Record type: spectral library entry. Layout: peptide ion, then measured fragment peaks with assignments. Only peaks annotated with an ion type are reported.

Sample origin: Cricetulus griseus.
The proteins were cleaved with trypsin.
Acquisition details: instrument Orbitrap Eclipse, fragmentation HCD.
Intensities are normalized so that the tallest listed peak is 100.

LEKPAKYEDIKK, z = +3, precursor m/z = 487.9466
215.138	69	a2
243.133	28	b2
275.206	40	y2
297.191	21	internal-KPA
388.289	48	y3
481.945	21	parent-H2O^3
537.300	20	y9-H2O^2
546.307	100	y9^2
610.355	73	y10^2
632.362	19	y5
674.874	28	y11^2
795.430	28	y6
1091.602	29	y9
Certainty: 0.95

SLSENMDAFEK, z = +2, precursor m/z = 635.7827
147.112	28	y1
173.128	100	a2
201.123	29	b2
258.145	8	y2-H2O
405.213	11	y3-H2O
423.218	7	y3
494.258	8	y4
609.282	10	y5
740.319	8	y6
854.367	19	y7
983.408	7	y8
1070.439	38	y9
Certainty: 0.99

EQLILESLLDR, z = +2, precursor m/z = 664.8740
175.119	25	y1
199.180	10	internal-LI-CO
227.175	8	internal-LI
230.114	6	a2
240.097	23	b2-H2O
258.107	38	b2
353.180	35	b3-H2O
371.192	23	b3
466.262	9	b4-H2O
603.344	19	y5
732.385	44	y6
845.471	100	y7
958.554	39	y8
1071.641	34	y9
Certainty: 0.99